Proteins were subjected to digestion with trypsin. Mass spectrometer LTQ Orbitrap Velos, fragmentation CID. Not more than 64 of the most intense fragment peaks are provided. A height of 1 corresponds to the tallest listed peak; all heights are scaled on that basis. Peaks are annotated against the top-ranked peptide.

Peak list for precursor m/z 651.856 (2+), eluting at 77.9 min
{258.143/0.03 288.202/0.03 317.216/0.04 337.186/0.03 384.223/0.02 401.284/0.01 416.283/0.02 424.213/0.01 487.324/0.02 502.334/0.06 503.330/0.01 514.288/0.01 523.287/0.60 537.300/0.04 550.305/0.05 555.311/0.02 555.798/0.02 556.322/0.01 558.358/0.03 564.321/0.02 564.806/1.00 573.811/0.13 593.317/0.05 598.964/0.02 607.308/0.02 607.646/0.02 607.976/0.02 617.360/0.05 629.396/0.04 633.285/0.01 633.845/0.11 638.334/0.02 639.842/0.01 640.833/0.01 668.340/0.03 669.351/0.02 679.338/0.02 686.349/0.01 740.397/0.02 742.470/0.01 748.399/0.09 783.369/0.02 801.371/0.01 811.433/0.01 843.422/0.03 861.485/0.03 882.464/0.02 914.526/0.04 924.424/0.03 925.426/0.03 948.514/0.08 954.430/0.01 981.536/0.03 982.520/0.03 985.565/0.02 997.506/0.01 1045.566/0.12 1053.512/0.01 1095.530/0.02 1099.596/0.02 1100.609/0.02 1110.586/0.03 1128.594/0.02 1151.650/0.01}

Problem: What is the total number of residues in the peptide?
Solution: 12 amino acid residues.

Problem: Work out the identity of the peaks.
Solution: y(2) (288.202), y(3) (401.284), y(4) (502.334), y(5) (617.360), y(6) (748.399), y(7) (861.485), y(8) (948.514), y(9) (1045.566), y(9)++ (523.287), y(10)++ (573.811), b(3) (258.143), b(6) (555.311), b(7) (686.349), b(8) (801.371), b(11) (1128.594), y(10)-H2O++ (564.806), y(11)-H2O++ (593.317), b(4)-H2O (337.186), b(5)-H2O (424.213), b(6)-H2O (537.300), b(7)-H2O (668.340), b(8)-H2O (783.369), b(10)-H2O (997.506), b(11)-H2O (1110.586)

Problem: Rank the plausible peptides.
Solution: VGTPSLMDTLIR
Assignment confidence: near certain

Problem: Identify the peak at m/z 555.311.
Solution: The ion b(6) accounts for m/z 555.311: the first 6 residues (VGTPSL), charge 1+.

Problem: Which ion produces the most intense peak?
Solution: The annotation at m/z 564.806 is y(10)-H2O++, which stands for the last 10 residues (TPSLMDTLIR), charge 2+ after loss of water.

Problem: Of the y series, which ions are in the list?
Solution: y2, y3, y4, y5, y6, y7, y8, y9 and y10.

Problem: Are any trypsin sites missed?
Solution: It has none.